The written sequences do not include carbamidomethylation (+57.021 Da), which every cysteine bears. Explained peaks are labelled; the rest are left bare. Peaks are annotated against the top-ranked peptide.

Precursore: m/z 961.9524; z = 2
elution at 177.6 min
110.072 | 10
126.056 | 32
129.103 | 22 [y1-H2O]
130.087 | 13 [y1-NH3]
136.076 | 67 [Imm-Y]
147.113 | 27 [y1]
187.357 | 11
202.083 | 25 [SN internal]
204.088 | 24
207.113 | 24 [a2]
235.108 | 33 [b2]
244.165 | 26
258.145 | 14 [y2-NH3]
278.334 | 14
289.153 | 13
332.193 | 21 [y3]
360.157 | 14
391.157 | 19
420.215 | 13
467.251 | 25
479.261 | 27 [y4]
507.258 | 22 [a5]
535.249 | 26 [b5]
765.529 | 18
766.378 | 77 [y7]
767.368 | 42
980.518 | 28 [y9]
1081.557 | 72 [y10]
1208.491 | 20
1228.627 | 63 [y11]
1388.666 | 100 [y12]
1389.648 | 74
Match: YASNVCFTTLGTEFGQK (99%)
Theoretical neutral mass: 1921.8880 Da | Matched intensity: 65% | Bonds covered: 9 of 16 | Organism: Homo sapiens | Observed mass: 1921.890 Da

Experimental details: The sample material stems from Homo sapiens. Sample details: strain: HEK293T; material: cells; method: Q Exactive, data-dependent MS/MS. The peptides result from digestion with trypsin. Ion dissociation was performed by HCD.